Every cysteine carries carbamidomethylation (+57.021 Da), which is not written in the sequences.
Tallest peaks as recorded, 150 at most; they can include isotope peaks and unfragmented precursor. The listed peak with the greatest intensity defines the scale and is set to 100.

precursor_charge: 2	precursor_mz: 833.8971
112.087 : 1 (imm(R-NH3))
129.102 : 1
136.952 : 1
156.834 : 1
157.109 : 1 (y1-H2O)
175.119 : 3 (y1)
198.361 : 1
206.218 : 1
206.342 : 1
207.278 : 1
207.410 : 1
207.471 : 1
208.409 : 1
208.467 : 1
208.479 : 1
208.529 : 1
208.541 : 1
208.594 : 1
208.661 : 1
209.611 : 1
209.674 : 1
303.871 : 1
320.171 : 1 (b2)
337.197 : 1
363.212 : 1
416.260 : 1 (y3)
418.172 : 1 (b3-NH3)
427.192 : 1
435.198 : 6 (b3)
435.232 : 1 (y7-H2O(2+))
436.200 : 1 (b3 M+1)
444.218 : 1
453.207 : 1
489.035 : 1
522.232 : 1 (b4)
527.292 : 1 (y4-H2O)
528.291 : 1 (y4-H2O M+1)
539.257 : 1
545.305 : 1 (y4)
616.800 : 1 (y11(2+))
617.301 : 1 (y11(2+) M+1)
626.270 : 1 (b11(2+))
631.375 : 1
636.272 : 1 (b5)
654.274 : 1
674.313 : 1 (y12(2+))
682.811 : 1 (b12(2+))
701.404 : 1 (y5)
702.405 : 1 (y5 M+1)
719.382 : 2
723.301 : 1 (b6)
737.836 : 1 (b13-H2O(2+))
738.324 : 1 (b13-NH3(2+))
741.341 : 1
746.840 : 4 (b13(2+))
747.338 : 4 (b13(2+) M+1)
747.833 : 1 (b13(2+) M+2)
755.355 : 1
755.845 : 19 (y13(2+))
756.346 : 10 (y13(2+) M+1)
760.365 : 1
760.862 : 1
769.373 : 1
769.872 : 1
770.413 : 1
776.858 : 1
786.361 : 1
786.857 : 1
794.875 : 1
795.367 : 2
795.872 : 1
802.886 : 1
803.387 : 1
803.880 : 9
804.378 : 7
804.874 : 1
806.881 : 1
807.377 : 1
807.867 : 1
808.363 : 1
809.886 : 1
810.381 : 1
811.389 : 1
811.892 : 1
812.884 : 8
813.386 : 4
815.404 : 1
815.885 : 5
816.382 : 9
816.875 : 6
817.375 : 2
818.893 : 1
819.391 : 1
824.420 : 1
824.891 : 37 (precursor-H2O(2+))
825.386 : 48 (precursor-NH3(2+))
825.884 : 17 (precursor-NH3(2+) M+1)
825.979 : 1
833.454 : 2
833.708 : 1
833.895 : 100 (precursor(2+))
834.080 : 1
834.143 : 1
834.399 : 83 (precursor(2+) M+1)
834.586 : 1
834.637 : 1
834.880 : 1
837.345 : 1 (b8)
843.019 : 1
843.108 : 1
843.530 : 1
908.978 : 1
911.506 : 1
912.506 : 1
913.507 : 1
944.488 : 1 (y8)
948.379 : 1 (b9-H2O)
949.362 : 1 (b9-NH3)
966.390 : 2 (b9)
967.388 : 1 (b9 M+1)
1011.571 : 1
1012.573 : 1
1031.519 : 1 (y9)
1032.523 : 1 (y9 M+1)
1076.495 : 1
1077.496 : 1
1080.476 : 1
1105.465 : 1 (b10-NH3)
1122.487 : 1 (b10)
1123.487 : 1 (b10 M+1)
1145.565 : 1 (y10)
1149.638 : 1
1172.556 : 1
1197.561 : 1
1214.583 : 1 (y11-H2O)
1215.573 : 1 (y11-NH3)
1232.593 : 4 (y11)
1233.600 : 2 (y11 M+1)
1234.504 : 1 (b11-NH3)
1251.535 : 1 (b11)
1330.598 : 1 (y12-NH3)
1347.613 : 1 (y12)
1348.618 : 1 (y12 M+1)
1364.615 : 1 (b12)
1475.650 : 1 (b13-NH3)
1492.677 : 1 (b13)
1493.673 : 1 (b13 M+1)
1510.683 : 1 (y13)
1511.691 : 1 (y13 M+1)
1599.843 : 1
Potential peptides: {"RYDSNSGGEREIQR": "99%"}
Chemical formula: C66H107N25O26
Calculated monoisotopic mass: 1665.7819 Da
Mass error: -1.4 ppm
Intensity explained: 81%
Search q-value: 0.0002
Protein: 26S proteasome regulatory subunit 4 (PSMC1, P62191)
Protein positions: 294-307
Neutral mass: 1665.780 Da
Residues the ladder does not order: none

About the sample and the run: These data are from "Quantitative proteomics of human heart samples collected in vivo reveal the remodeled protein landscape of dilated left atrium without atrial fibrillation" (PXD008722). Sample species: Homo sapiens. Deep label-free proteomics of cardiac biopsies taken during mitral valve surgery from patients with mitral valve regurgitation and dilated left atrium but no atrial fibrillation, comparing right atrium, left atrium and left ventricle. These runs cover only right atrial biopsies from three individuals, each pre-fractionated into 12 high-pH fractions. Recorded for this sample: material: right atrium biopsy; clinical group: mitral valve regurgitation; fraction: 8. The protein sample was treated with trypsin for digestion. MS instrument: Q Exactive | fragmentation: HCD.